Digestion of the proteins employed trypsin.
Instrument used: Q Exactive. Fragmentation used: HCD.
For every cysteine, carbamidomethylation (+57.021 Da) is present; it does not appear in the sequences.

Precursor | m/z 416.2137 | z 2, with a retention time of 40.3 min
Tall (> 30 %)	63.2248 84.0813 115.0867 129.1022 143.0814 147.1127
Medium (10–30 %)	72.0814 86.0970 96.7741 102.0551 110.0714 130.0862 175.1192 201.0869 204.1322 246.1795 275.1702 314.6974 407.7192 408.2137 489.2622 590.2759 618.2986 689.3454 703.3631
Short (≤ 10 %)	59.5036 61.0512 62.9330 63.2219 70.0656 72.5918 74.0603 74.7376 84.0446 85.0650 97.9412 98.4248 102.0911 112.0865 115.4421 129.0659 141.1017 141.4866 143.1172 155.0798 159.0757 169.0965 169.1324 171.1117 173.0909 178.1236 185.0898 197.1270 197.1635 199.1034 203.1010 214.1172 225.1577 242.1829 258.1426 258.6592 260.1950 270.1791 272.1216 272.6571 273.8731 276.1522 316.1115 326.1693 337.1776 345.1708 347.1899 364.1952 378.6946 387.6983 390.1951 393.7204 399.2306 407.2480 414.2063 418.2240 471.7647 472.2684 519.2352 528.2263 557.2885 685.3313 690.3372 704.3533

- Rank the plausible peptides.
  {"AAAEAAAEK": 0.99}

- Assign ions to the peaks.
  84.0446 → Imm-E-H2O
84.0813 → Imm-K-NH3
102.0551 → Imm-E
115.0867 → a2
129.1022 → y1-H2O
130.0862 → y1-NH3
143.0814 → b2
147.1127 → y1
214.1172 → b3
258.1426 → y2-H2O
272.1216 → int. AAE
276.1522 → y2
345.1708 → y7++
347.1899 → y3
414.2063 → b5
418.2240 → y4
489.2622 → y5
618.2986 → y6
689.3454 → y7
Probably co-isolated: KLAEDAGK, 2+, precursor 416.23. Ions: y2 204.1322, b2 242.1829, y3 275.1702, y4 390.1951, y5 519.2352, b5 557.2885, y6 590.2759